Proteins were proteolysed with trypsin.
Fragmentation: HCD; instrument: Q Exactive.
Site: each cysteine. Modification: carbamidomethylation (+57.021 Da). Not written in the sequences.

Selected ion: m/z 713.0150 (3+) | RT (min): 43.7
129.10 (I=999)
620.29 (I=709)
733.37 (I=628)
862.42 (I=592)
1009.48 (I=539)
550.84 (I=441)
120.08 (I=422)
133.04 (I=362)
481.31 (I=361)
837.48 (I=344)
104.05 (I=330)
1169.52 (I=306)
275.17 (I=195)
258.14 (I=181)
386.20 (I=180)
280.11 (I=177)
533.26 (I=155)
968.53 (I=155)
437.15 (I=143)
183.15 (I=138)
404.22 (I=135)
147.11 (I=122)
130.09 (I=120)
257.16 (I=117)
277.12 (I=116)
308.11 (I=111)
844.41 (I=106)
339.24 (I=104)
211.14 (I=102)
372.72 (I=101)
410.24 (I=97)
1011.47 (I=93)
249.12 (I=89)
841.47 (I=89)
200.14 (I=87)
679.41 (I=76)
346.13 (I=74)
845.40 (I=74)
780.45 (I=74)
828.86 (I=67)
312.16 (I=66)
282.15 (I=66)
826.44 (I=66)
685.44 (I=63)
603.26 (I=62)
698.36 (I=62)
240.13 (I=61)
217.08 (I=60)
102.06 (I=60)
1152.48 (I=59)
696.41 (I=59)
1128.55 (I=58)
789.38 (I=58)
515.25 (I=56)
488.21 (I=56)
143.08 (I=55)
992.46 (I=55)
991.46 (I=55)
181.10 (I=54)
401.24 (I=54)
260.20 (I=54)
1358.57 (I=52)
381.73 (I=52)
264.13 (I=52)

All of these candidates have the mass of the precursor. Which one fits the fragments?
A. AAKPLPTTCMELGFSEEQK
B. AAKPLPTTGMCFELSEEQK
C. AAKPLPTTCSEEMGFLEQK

B, sequence AAKPLPTTGMCFELSEEQK. A count of matched b and y ions gives 10 for A, 17 for B and 8 for C.

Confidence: confident, 99%
Peak identities: 102.06 is immonium E; 104.05 is immonium M; 120.08 is immonium F; 129.10 is y1-H2O; 130.09 is y1-NH3; 133.04 is immonium C(cam); 143.08 is b2; 147.11 is y1; 183.15 is internal PL-CO; 200.14 is internal AK; 211.14 is internal PL; 217.08 is internal SE; 249.12 is internal FE-CO; 257.16 is y2-H2O; 258.14 is y2-NH3; 275.17 is y2; 277.12 is internal FE; 280.11 is internal CF-CO; 308.11 is internal CF; 339.24 is internal KPL; 346.13 is internal SEE; 381.73 is b8-H2O^2+; 386.20 is y3-H2O; 404.22 is y3; 410.24 is b9-H2O^2+; 437.15 is internal CFE; 481.31 is b5; 488.21 is internal PTTGM; 515.25 is y4-H2O; 533.26 is y4; 603.26 is y5-NH3; 620.29 is y5; 679.41 is b7; 733.37 is y6; 780.45 is b8; 828.86 is y14^2+; 837.48 is b9; 844.41 is y7-H2O; 845.40 is y7-NH3; 862.42 is y7; 968.53 is b10; 992.46 is y8-NH3; 1009.48 is y8; 1128.55 is b11; 1152.48 is y9-NH3; 1169.52 is y9